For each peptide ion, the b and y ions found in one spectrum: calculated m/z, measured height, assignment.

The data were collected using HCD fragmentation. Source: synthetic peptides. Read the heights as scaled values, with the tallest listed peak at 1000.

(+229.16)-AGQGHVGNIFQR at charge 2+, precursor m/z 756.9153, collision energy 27
175.119,1000 <y1>
301.207,570 <b1>
303.178,140 <y2>
358.229,290 <b2>
450.246,210 <y3>
475.754,180 <b8^2+>
486.287,500 <b3>
532.296,250 <b9^2+>
543.309,290 <b4>
563.330,160 <y4>
605.830,250 <b10^2+>
606.815,290 <y11^2+>
669.859,400 <b11^2+>
680.368,670 <b5>
734.394,970 <y6>
779.436,500 <b6>
833.463,400 <y7>
950.501,180 <b8>
970.522,240 <y8>
1027.543,350 <y9>
1063.585,200 <b9>
1155.602,180 <y10>
1212.623,360 <y11>
1338.712,280 <b11>

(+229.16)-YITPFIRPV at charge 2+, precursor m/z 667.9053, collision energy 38
215.139,930 <y2>
364.726,10 <y6^2+>
371.240,120 <y3>
393.234,1000 <b1>
484.324,50 <y4>
506.318,510 <b2>
560.839,980 <b7^2+>
607.365,720 <b3>
609.366,50 <b8^2+>
631.393,20 <y5>
728.445,330 <y6>
829.493,200 <y7>
851.486,360 <b5>
942.577,250 <y8>
964.570,130 <b6>

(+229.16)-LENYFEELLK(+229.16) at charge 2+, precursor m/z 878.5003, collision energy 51
343.254,940 <b1>
376.276,440 <y1>
472.297,1000 <b2>
489.360,150 <y2>
586.340,790 <b3>
602.444,40 <y3>
749.403,270 <b4>
896.472,100 <b5>
1025.514,80 <b6>
1154.557,20 <b7>

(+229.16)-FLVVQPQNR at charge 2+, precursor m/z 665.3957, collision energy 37
175.119,370 <y1>
289.162,90 <y2>
377.239,760 <b1>
417.220,20 <y3>
490.323,820 <b2>
514.273,440 <y4>
589.391,1000 <b3>
642.332,170 <y5>
688.460,730 <b4>
741.400,420 <y6>
816.518,660 <b5>
840.469,470 <y7>
953.553,600 <y8>
1041.629,40 <b7>

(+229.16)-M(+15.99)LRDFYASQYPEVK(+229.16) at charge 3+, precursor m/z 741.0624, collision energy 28
351.223,490 <y4^2+>
376.276,180 <y1>
381.212,110 <b4^2+>
432.755,130 <y5^2+>
475.344,180 <y2>
536.278,20 <b6^2+>
540.300,20 <y7^2+>
571.797,40 <b7^2+>
604.387,110 <y3>
615.313,60 <b8^2+>
679.342,440 <b9^2+>
701.440,1000 <y4>
760.874,550 <b10^2+>
809.400,10 <b11^2+>
864.503,90 <y5>
873.922,40 <b12^2+>
922.991,10 <y13^2+>
923.456,30 <b13^2+>
992.561,20 <y6>
1079.593,10 <y7>
1142.587,10 <b7>
1357.677,30 <b9>
1520.740,20 <b10>

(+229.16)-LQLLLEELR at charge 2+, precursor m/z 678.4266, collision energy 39
175.119,570 <y1>
288.203,1000 <y2>
343.254,400 <b1>
417.246,220 <y3>
471.313,430 <b2>
546.288,60 <y4>
584.397,470 <b3>
659.372,100 <y5>
697.481,620 <b4>
772.456,150 <y6>
810.565,280 <b5>
885.540,150 <y7>
939.608,330 <b6>
1013.599,300 <y8>
1068.650,340 <b7>
1181.734,70 <b8>

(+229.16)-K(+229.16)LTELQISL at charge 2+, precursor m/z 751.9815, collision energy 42
132.102,60 <y1>
219.134,130 <y2>
465.805,1000 <b4^2+>
522.347,460 <b5^2+>
586.376,500 <b6^2+>
587.428,100 <b1>
642.918,20 <b7^2+>
700.512,40 <b2>
801.560,40 <b3>
930.602,160 <b4>
1043.687,90 <b5>
1171.745,50 <b6>

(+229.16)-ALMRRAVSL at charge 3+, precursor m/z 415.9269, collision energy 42
132.102,567 <y1>
219.134,350 <y2>
301.207,1000 <b1>
351.224,233 <y6^2+>
414.291,767 <b2>
416.745,133 <y7^2+>
429.271,50 <b5^2+>
464.789,50 <b6^2+>
473.287,83 <y8^2+>
545.332,417 <b3>
701.433,150 <b4>

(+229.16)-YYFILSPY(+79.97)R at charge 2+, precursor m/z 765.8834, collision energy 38
175.119,860 <y1>
393.234,960 <b1>
418.149,40 <y2>
515.201,360 <y3>
556.297,640 <b2>
602.233,500 <y4>
703.365,1000 <b3>
715.317,420 <y5>
816.449,660 <b4>
828.402,270 <y6>
929.533,450 <b5>
975.470,420 <y7>
1016.565,320 <b6>
1138.533,440 <y8>
1356.648,160 <b8>

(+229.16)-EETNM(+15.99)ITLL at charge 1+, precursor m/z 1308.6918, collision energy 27
359.213,150 <b1>
488.255,290 <b2>
589.303,230 <b3>
703.346,320 <b4>
821.444,10 <y7>
850.381,580 <b5>
963.465,990 <b6>
1064.513,650 <b7>
1177.597,1000 <b8>

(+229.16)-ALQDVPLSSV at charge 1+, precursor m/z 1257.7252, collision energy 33
301.207,100 <b1>
414.291,100 <b2>
502.287,70 <y5>
542.350,90 <b3>
657.377,1000 <b4>
756.445,360 <b5>
853.498,30 <b6>
966.582,40 <b7>
1053.614,20 <b8>

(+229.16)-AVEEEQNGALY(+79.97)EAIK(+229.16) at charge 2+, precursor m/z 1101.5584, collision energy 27
301.207,210 <b1>
376.276,1000 <y1>
400.276,180 <b2>
489.360,200 <y2>
529.318,240 <b3>
560.397,190 <y3>
658.361,210 <b4>
689.440,170 <y4>
787.404,280 <b5>
915.462,280 <b6>
932.469,190 <y5>
1029.505,280 <b7>
1045.553,140 <y6>
1086.526,160 <b8>
1157.564,160 <b9>
1173.612,150 <y8>
1270.648,150 <b10>
1287.655,180 <y9>
1544.756,120 <y11>
1826.841,200 <b14>

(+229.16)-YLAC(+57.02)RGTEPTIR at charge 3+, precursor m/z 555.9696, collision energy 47
175.119,1000 <y1>
243.655,50 <y4^2+>
288.203,90 <y2>
389.251,70 <y3>
393.234,670 <b1>
447.247,50 <b5^2+>
465.262,10 <y8^2+>
475.758,30 <b6^2+>
486.303,680 <y4>
506.318,590 <b2>
526.281,90 <b7^2+>
545.277,20 <y9^2+>
577.355,320 <b3>
580.796,20 <y10^2+>
590.803,360 <b8^2+>
615.346,70 <y5>
637.338,30 <y11^2+>
639.329,60 <b9^2+>
689.853,40 <b10^2+>
716.394,60 <y6>
737.385,90 <b4>
773.415,210 <y7>
1180.598,30 <b8>

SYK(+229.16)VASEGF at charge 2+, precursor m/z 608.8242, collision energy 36
166.086,350 <y1>
223.108,530 <y2>
251.103,60 <b2>
352.150,10 <y3>
608.361,1000 <b3>
707.429,370 <b4>
778.466,280 <b5>
865.498,100 <b6>
966.546,80 <y7>
994.541,50 <b7>
1051.562,30 <b8>